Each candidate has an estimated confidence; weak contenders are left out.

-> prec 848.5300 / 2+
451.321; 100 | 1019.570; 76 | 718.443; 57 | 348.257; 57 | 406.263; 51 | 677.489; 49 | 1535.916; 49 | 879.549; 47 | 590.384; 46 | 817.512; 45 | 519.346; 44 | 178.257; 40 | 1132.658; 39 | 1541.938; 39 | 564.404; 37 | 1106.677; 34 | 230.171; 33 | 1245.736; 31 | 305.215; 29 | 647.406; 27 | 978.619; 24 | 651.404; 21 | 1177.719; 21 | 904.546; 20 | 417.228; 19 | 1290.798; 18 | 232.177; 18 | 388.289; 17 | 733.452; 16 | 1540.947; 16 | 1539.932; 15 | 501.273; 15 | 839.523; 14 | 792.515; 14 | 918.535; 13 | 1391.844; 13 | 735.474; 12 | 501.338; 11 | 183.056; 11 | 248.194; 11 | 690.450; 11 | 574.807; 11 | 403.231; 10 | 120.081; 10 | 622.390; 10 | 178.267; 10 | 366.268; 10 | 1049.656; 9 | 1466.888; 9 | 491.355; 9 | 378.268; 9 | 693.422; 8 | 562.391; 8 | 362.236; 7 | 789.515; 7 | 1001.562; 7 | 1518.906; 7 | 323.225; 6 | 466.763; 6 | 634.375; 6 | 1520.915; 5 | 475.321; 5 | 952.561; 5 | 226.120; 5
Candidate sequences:
1) [TMTpro]-TLAGAVSDLLK[TMTpro] [0.99]
Mods: a TMTpro tag on the N-terminus and a TMTpro tag on K11 | Elemental formula: C64[13C]14H136N14[15N]4O22 | Intensity explained: 62% | Bonds covered: 10 of 10 | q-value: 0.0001 | From protein: Talin-2 (Tln2, Q71LX4) | Location: 618-628 | Species: Mus musculus | Precursor neutral mass: 1695.045 Da | Stretches of unproven order: none
Explained peaks: 305.22 tag ion, 378.27 a1, 406.26 b1, 451.32 y1, 491.36 a2, 501.34 b2-H2O, 519.35 b2, 562.39 a3, 564.40 y2, 590.38 b3, 647.41 b4, 677.49 y3, 690.45 a5, 718.44 b5, 789.52 a6, 792.52 y4, 817.51 b6, 839.52 parent-H2O++, 879.55 y5, 904.55 b7, 978.62 y6, 1001.56 b8-H2O, 1019.57 b8, 1049.66 y7, 1106.68 y8, 1132.66 b9, 1177.72 y9, 1245.74 b10, 1290.80 y10

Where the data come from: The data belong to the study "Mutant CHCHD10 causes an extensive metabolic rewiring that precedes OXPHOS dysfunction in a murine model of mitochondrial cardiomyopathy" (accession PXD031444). The sample was sourced from Mus musculus. The sample: material: heart. Proteins were cut into peptides with trypsin. Tandem mass spectra were obtained on Orbitrap Fusion Lumos by means of HCD fragmentation.